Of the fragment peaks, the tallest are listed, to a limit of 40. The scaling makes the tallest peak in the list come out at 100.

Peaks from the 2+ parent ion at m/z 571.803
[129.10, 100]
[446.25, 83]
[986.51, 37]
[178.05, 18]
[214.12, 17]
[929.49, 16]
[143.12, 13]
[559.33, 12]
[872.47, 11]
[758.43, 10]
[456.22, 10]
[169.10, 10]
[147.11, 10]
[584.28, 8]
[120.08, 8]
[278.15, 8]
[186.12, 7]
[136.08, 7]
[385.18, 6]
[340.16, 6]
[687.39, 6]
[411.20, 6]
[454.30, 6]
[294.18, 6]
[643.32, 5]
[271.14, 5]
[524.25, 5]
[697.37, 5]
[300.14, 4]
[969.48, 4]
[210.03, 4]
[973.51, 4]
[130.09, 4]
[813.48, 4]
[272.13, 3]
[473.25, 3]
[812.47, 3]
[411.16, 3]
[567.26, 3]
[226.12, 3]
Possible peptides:
#1 (cam)-VGGNAQIPAMK - 85%
Modifications: carbamidomethylation on the N-terminus | Molecular formula: C48H83N15O15S | Monoisotopic mass: 1141.5914 Da | Explained intensity: 78% | Cleavages seen: 9 of 10 | From protein: ATP synthase subunit alpha (atpA, Q1Q3H2) | Position in protein: 366-376 | Organism: Kuenenia stuttgartiensis | Observed mass: 1141.591 Da
Annotated peaks: 147.11: y1, 278.15: y2, 446.25: y4, 559.33: y5, 687.39: y6, 758.43: y7, 872.47: y8, 929.49: y9, 986.51: y10, 214.12: b2, 271.14: b3, 385.18: b4, 456.22: b5, 584.28: b6, 697.37: b7, 130.09: y1-NH3, 969.48: y10-NH3, 567.26: b6-NH3, 129.10: a1, 186.12: a2, 169.10: int. PA, 300.14: int. PAM

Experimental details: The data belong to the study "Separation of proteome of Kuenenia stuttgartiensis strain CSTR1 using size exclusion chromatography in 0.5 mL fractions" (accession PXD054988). organism=Candidatus Kuenenia stuttgartensis. Conditions of this sample: run type: fraction series; strain: CSTR1; material: cell extract; extract: size exclusion fraction F3 (0.5 mL); fraction: F3. enzyme=trypsin. MS instrument: Orbitrap Fusion | fragmentation: HCD.